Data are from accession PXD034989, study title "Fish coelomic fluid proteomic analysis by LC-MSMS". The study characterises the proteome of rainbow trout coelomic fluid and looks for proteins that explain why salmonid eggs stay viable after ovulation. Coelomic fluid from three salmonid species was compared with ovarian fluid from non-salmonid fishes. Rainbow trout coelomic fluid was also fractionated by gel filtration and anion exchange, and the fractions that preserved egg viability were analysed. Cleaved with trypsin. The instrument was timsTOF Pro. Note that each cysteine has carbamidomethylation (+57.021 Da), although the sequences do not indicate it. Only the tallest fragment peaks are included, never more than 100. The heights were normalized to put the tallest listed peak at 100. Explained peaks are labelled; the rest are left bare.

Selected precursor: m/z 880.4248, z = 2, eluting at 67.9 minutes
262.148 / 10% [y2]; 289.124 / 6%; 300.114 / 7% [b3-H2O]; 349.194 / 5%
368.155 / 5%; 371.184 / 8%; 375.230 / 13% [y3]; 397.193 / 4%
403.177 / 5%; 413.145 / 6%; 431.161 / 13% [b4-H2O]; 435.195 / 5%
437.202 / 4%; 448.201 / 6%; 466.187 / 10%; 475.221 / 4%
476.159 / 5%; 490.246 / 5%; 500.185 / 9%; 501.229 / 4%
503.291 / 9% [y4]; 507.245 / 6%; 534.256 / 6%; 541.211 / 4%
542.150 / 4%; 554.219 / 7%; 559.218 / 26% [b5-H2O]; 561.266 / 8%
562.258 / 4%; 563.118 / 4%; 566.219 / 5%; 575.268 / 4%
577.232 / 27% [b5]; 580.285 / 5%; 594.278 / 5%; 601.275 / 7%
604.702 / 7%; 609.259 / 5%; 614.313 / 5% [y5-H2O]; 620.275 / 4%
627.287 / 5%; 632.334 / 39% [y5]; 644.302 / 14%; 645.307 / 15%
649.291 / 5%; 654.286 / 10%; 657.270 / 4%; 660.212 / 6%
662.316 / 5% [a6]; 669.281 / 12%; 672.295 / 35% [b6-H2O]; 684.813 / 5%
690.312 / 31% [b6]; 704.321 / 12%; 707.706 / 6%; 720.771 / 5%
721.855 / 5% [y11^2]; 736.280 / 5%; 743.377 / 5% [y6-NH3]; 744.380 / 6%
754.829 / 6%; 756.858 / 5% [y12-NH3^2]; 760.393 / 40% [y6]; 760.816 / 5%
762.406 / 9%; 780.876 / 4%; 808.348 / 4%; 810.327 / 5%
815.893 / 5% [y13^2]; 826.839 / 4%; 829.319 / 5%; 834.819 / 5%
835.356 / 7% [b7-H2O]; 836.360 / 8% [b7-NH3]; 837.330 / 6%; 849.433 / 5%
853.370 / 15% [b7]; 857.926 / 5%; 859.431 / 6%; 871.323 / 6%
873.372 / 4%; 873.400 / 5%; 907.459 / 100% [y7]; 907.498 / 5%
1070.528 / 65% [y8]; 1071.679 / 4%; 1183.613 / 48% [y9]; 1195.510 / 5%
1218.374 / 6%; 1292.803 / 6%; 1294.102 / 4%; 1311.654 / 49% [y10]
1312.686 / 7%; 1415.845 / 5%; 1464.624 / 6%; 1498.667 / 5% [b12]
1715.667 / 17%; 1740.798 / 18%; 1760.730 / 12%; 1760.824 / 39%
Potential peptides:
- ETSMQLYFQEQISR (confidence 99%)
PTMs: none
Chemical formula: C76H118N20O26S
Calculated monoisotopic mass: 1758.8247 Da
Error: +5.9 ppm
Matched intensity: 53%
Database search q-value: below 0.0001
Neutral mass: 1758.835 Da
Residues the ladder does not order: T2-S3, S13-R14